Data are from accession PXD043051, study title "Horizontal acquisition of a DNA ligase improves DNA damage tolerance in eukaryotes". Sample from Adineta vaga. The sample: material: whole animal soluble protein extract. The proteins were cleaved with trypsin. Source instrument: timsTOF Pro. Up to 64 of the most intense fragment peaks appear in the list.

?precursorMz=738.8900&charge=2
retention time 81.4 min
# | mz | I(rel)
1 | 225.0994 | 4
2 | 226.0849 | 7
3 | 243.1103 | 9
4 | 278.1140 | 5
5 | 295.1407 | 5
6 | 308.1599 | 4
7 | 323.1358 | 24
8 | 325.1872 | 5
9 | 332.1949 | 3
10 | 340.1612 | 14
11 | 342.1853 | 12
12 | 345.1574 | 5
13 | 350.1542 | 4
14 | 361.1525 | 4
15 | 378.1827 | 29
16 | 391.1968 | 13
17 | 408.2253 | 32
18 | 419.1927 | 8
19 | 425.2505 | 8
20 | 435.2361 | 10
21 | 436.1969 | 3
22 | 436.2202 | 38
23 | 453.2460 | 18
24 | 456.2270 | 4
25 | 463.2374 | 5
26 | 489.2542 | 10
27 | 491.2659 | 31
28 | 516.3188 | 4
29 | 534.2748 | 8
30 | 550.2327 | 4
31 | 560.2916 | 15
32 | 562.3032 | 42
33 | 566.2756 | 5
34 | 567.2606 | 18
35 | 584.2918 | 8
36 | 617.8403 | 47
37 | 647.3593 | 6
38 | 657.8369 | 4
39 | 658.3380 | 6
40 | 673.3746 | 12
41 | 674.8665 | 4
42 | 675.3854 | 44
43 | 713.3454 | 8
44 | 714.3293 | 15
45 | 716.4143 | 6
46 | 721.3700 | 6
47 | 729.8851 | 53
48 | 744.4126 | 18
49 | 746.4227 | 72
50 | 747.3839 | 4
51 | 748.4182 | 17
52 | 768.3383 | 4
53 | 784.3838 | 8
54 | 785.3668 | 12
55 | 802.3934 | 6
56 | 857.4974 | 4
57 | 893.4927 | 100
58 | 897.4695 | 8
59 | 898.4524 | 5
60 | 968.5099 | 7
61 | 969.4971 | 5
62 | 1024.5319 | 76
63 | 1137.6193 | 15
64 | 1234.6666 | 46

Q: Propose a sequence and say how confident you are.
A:
1. QNPIMFALALC[+57.0215]AK (0.99)

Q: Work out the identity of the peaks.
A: y(8) 893.4927; y(9) 1024.5319; y(7) 746.4227; prec-H2O++ 729.8851; y(11)++ 617.8403; y(11) 1234.6666; y(6) 675.3854; y(5) 562.3032; b(4)-NH3 436.2202; y(4) 491.2659; y(3) 378.1827; b(3)-NH3 323.1358; b(5)-NH3 567.2606; b(4) 453.2460; y(10) 1137.6193; b(6)-NH3 714.3293; PIMFA internal 560.2916; b(3) 340.1612; PIMFAL internal 673.3746; PIM internal 342.1853; b(7)-NH3 785.3668; b(4)-H2O 435.2361; PIMF internal 489.2542; b(2) 243.1103; a(4) 425.2505; b(6)-H2O 713.3454; b(7)-H2O 784.3838; b(5) 584.2918; b(8)-H2O 897.4695; b(9)-H2O 968.5099; b(2)-NH3 226.0849; b(7) 802.3934; b(5)-H2O 566.2756; b(9)-NH3 969.4971; NPI internal 325.1872; IMFA internal 463.2374; b(8)-NH3 898.4524; ALC[+57.0215] internal 345.1574; b(2)-H2O 225.0994; y(3)-NH3 361.1525; NPIM internal 456.2270; y(12)++ 674.8665; MFA internal 350.1542; FAL internal 332.1949

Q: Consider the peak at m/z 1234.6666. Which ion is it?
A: The ion y(11) gives the peak at m/z 1234.6666; it corresponds to the last 11 residues (PIMFALALCAK), charge 1+.

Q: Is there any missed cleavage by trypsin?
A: Zero.